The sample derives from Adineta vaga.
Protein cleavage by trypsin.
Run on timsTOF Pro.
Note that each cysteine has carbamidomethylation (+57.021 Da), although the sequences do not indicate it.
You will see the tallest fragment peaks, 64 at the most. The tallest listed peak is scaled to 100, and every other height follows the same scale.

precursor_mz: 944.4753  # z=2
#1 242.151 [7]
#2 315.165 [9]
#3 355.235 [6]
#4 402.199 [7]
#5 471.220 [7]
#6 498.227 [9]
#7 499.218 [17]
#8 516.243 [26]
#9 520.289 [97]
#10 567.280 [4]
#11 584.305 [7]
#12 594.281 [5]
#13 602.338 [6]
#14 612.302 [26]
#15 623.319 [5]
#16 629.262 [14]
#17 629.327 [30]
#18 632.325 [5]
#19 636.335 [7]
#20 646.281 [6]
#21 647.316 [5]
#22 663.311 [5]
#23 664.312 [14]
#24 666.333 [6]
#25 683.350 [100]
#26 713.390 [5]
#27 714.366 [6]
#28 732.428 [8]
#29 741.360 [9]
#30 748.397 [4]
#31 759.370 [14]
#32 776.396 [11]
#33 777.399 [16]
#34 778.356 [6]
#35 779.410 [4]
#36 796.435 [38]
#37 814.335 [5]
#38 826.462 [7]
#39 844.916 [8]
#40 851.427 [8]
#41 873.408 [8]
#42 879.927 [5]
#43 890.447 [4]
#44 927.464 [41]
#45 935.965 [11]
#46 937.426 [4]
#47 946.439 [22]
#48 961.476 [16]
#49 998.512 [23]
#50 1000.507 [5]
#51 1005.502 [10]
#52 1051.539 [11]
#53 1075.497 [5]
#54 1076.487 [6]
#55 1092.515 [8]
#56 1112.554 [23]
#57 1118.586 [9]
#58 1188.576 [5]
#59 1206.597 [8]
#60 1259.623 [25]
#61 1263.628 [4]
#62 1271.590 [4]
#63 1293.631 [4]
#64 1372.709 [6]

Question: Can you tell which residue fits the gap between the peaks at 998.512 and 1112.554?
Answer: The separation is 114.042, consistent with asparagine (N) at residue mass 114.043.

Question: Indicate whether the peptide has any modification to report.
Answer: No.

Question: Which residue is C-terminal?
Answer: R, arginine.

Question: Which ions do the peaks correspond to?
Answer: b3 315.165, b4 402.199, b5-H2O 498.227, b5-NH3 499.218, b5 516.243, y4 520.289, b6-NH3 612.302, b6 629.327, y5-NH3 666.333, y5 683.350, a7 748.397, b7-NH3 759.370, b7 776.396, y6-NH3 779.410, y6 796.435, b8-NH3 873.408, b8 890.447, precursor-NH3++ 935.965, b9 961.476, y8 998.512, b10-NH3 1075.497, b10 1092.515, y9 1112.554, b11-NH3 1188.576, y10 1259.623, y11 1372.709

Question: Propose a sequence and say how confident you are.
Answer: LSNSNLFNAMIYPFTR (near certain)